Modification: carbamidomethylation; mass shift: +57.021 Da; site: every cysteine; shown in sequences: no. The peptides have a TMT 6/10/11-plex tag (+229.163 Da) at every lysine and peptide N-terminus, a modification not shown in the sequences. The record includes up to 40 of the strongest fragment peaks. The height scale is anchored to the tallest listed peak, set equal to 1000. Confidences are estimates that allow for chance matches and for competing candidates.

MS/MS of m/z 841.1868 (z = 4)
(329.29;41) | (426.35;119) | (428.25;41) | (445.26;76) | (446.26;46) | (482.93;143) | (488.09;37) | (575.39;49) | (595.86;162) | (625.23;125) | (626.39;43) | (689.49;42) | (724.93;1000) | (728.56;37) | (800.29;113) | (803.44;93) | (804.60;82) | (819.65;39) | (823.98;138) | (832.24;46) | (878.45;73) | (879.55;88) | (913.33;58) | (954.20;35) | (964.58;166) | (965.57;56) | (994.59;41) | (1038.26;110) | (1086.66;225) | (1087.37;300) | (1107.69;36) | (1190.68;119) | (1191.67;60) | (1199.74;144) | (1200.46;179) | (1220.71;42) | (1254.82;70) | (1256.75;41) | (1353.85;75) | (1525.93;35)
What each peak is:
426.35: b5^2
482.93: b6^2
595.86: b8^2
625.23: b3
626.39: b3 13C
724.93: y17^3
728.56: b11^2
800.29: y19^3
913.33: y22^3
954.20: y14^2
964.58: b6
965.57: b6 13C
1038.26: y16^2
1086.66: y17^2 or y7-NH3
1190.68: b8
1191.67: b8 13C
1199.74: y19^2
Best match: EEHPELPEPPALDPVSEYEEALKER - 0.90
Mods: only the fixed ones | Theoretical neutral mass: 3360.7131 Da | Precursor mass error: +1.5 ppm | Explained intensity: 61% | Cleavages seen: 6 of 24 | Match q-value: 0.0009 | Protein: C2 domain-containing protein (PAPYR_7348, A0ABQ8UD42) | Residues: 125-149 | Organism: Paratrimastix pyriformis

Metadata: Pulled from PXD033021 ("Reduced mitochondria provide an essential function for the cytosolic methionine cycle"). The biological material was derived from Paratrimastix pyriformis. Sample conditions: material: cells; tmt channels: differential centrifugation subcellular fractions (LOPIT). The digestion used trypsin. MS instrument: Orbitrap Fusion | fragmentation: CID. MS2 resolution: low (0.5 m/z tolerance).